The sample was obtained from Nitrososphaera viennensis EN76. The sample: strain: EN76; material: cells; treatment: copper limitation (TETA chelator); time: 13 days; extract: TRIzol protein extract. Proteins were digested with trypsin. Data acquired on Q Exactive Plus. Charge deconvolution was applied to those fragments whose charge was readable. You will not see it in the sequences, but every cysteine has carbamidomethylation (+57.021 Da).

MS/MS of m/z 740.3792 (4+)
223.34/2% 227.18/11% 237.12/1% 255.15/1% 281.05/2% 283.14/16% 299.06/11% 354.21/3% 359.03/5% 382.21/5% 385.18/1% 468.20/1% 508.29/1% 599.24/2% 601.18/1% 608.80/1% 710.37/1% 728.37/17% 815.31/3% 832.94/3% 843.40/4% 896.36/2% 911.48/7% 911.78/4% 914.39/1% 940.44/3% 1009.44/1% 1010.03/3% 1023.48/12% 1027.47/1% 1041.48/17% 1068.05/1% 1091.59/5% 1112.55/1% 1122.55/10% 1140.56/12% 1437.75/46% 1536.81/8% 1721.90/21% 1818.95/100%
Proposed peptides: {"ILLCGHMDTVPGQVPVRIEDGYLYGR": "good, 90%"}
Modifications: only the fixed ones | Elemental formula: C131H208N36O38S2 | Precursor error: -0.5 ppm | Species: Nitrososphaera viennensis
Fragment annotation: 227.18 is b2, 283.14 is PGQ internal, 382.21 is VPGQ internal, 468.20 is LCGH internal, 508.29 is y4, 710.37 is y12-H2O²⁺, 728.37 is y6, 832.94 is y14²⁺, 843.40 is y7, 940.44 is b8, 1010.03 is y18²⁺, 1023.48 is b9-H2O, 1041.48 is b9, 1112.55 is a10, 1122.55 is b10-H2O, 1140.56 is b10, 1437.75 is y12, 1536.81 is y13, 1721.90 is y15, 1818.95 is y16